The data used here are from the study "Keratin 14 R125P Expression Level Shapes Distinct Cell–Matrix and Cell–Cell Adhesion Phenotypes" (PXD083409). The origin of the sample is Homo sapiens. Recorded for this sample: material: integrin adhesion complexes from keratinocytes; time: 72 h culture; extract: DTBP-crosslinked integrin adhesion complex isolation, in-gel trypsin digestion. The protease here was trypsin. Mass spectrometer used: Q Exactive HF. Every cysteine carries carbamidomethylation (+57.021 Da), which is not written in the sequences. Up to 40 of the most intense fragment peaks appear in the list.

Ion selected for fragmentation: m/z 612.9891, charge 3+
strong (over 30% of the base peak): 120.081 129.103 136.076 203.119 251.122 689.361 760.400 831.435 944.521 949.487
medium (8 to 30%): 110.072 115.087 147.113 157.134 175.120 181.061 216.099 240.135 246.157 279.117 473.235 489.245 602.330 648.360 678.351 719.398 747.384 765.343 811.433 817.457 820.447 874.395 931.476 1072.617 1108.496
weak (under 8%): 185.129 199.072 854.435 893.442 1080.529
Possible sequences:
- SQKEYEKLAASLNEAR, probability 0.99
Mods: none
Error: +4.2 ppm
Intensity explained: 52%
Bonds covered: 12 of 15
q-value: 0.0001
Protein's organism: Homo sapiens
Measured neutral mass: 1835.945 Da
Stretches of unproven order: S1-Q2, Y5-E6, N13-E14
Fragment matches: [(831.435, "y8"), (760.400, "y7"), (689.361, "y6"), (136.076, "immonium Y"), (944.521, "y9"), (216.099, "b2"), (246.157, "y2"), (175.120, "y1"), (489.245, "y4"), (811.433, "y14²⁺"), (602.330, "y5"), (765.343, "b6"), (1072.617, "y10"), (747.384, "y13²⁺"), (473.235, "b4"), (157.134, "internal-LA-CO"), (893.442, "b7"), (185.129, "internal-LA"), (199.072, "b2-NH3")]